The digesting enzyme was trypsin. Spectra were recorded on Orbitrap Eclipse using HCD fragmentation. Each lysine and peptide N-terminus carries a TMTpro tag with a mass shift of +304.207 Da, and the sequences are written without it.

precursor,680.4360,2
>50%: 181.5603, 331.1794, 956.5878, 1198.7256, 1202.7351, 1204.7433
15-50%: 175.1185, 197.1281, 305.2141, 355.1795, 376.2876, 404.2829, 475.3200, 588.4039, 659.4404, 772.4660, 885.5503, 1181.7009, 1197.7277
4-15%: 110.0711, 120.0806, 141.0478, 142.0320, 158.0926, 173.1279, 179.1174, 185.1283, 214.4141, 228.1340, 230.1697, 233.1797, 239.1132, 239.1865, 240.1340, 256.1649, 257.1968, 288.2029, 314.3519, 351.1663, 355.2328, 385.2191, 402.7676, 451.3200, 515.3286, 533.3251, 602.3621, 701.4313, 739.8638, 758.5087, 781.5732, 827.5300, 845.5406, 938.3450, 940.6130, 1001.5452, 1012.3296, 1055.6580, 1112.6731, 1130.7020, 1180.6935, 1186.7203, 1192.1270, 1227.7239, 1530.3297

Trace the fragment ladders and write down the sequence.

Precursor: m/z 680.4360; charge: 2+; neutral mass: 1358.857 Da.

y ladder as read from the C-terminus, with water plus a proton (19.018) as the base:
y1 175.1185: +156.1007 = R
y2 288.2029: +113.0844 = L/I
y4 515.3286: +227.1257 = a gap (could be A + R, or L/I + N, or Q + V, in either order)
y5 602.3621: +87.0335 = S
y6 701.4313: +99.0692 = V
y7 772.4660: +71.0347 = A
y8 885.5503: +113.0843 = L/I
y9 956.5878: +71.0375 = A
Mass difference, last y ion to MH+: 403.28 = V with the terminal +304.21

Here is the b series, read from the N-terminus and starting from a proton (1.007):
b1 404.2829: +403.2756 = V with the terminal +304.21
b2 475.3200: +71.0371 = A
b3 588.4039: +113.0839 = L/I
b4 659.4404: +71.0365 = A
b5 758.5087: +99.0683 = V
b6 845.5406: +87.0319 = S

Together the steps give VALAVS[227.1257]LR, with each open stretch written as its mass. L = Leu or Ile.

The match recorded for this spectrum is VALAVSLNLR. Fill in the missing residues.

227.1257: LN, 227.127 by calculation
Total: 1358.857 Da calculated, 1358.857 Da from the precursor.

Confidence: 99%
What each peak is:
158.0926 y1-NH3
175.1185 y1
256.1649 int. ALA
288.2029 y2
305.2141 intact tag
355.2328 int. ALAV
376.2876 a1
385.2191 y3-NH3
404.2829 b1
475.3200 b2
515.3286 y4
588.4039 b3
602.3621 y5
659.4404 b4
701.4313 y6
758.5087 b5
772.4660 y7
827.5300 b6-H2O
845.5406 b6
885.5503 y8
940.6130 b7-H2O
956.5878 y9